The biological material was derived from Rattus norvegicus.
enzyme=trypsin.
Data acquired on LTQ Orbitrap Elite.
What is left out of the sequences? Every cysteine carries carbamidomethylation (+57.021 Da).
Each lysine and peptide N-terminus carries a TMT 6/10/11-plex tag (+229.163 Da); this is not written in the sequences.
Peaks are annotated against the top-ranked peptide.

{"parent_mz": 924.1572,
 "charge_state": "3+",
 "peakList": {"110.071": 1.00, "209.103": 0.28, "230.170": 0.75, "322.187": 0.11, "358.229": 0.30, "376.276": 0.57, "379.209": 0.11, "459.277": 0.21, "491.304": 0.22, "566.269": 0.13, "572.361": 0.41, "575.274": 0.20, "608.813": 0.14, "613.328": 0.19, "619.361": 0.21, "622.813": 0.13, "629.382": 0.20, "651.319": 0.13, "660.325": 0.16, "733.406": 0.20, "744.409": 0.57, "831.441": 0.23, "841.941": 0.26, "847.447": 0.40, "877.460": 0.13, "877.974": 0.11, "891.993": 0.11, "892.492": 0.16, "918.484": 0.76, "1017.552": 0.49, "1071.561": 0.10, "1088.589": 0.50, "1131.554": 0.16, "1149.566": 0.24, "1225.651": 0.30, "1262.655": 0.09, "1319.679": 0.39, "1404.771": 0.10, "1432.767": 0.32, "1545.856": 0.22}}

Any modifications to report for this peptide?
Yes. Modification list: deamidation on N5.

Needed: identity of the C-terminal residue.
It is lysine (K).

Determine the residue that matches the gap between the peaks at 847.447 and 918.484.
Gap 71.037: alanine (A), residue mass 71.037.

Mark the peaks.
376.28: y1 +K
491.30: y2 +D
619.36: y3 +Q
733.41: y4 +N
847.45: y5 +N
918.48: y6 +A
1017.55: y7 +V
1088.59: y8 +A
1225.65: y9 +H
613.33: y9 2+
358.23: b1 +Q
459.28: b2 +T
572.36: b3 +I
629.38: b4 +G
744.41: b5 +N(deam)
831.44: b6 +S
841.94: b14 2+
877.46: b15 2+ +A
209.10: int(HA)
322.19: int(IHA)
379.21: int(HAVA)
110.07: imm. H
230.17: tag ion

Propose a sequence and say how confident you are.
{"QTIGN(deam)SCGTIGLIHAVANNQDK": 0.99}